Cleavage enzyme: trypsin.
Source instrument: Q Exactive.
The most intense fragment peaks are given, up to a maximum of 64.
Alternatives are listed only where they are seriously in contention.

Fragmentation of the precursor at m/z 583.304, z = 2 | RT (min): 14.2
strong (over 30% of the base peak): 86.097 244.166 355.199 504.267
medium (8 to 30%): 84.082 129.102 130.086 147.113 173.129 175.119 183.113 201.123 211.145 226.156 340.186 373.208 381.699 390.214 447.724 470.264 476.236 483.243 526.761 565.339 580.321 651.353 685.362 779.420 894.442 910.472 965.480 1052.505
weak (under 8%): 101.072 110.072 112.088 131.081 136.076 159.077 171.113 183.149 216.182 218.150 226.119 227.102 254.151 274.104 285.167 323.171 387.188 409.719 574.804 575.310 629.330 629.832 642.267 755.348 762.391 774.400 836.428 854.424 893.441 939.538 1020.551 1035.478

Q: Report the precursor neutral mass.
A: 1164.593 Da [(m/z − 1.00728) × 2].

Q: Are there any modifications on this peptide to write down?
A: No, there is none to report.

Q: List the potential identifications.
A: ISADQANRYK - 99%

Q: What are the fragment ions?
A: {"imm K-NH3": 84.082, "imm L/I": 86.097, "imm Q": 101.072, "imm R-NH3": 112.088, "y1-H2O": 129.102, "y1-NH3": 130.086, "int. SA-CO": 131.081, "imm Y": 136.076, "y1": 147.113, "int. SA": 159.077, "a2": 173.129, "b2-H2O": 183.113, "b2": 201.123, "a3": 244.166, "b3-H2O": 254.151, "int. SAD": 274.104, "y6-NH3++": 381.699, "b4": 387.188, "y6++": 390.214, "y7++": 447.724, "y8++": 483.243, "y9++": 526.761, "y4": 580.321, "y5": 651.353, "y6-NH3": 762.391, "y6": 779.420, "y7": 894.442, "y8": 965.480, "y9-NH3": 1035.478, "y9": 1052.505}

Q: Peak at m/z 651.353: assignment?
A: What appears at m/z 651.353 is y5, namely the last 5 residues (ANRYK), charge 1+.

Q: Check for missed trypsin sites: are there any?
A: Yes; the enzyme missed 1, after R8.

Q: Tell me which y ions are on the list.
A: y1, y4, y5, y6, y7, y8 and y9.